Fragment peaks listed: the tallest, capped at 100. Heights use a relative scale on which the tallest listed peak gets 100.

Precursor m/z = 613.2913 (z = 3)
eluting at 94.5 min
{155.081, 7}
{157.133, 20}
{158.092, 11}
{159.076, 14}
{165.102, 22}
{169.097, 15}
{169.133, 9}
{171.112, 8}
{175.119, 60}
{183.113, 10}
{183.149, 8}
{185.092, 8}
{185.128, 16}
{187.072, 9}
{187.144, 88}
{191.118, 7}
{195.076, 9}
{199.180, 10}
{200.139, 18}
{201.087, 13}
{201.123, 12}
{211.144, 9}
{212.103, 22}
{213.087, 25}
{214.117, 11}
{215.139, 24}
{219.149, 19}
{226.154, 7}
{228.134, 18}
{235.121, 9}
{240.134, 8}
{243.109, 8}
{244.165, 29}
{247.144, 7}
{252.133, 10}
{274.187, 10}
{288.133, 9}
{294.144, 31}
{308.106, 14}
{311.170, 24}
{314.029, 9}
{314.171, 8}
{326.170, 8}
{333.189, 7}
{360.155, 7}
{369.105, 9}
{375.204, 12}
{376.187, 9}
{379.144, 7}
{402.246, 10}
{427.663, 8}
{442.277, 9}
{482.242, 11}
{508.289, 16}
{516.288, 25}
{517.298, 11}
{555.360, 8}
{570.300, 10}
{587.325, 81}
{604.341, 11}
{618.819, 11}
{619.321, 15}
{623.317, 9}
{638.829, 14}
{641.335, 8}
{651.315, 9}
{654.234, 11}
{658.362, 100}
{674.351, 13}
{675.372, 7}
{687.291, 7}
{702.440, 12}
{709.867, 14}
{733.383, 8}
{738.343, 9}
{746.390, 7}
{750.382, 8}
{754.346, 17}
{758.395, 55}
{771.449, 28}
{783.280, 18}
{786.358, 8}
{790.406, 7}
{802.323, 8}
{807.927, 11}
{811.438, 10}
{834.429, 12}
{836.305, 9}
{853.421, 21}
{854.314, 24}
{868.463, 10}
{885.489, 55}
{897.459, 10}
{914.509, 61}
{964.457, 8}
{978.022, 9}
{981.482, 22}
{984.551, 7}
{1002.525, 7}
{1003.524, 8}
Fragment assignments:
* 158.092 = y1-NH3
* 175.119 = y1
* 274.187 = y2
* 308.106 = b2
* 379.144 = b3
* 402.246 = y3
* 516.288 = y4
* 570.300 = y5-NH3
* 587.325 = y5
* 641.335 = y6-NH3
* 654.234 = b6
* 658.362 = y6
* 771.449 = y7
* 783.280 = b7
* 836.305 = b8-H2O
* 854.314 = b8
* 868.463 = y8-NH3
* 885.489 = y8
* 984.551 = y9
Rank 1: FC[Carbamidomethyl]ASGMEAVNLAANQVR (0.99)
PTMs: carbamidomethylation on C2
Mass error: -4.9 ppm
Explained intensity: 31%
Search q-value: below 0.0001
Protein's organism: Ruegeria pomeroyi
Order not fixed by the main ion series: F1-C2, S4-M6
Probable second peptide in the scan: IFDLQGNDVTETTLNR (3+), giving b3 376.187, y5 604.341, b6 674.351, y6 733.383, y7 834.429

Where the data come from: The study covers Alteromonas macleodii and Ruegeria pomeroyi DSS-3. The sample: strain: DSS-3; material: cells; medium: acetate. Digestion of the proteins employed trypsin. The measurements were made on Orbitrap Fusion.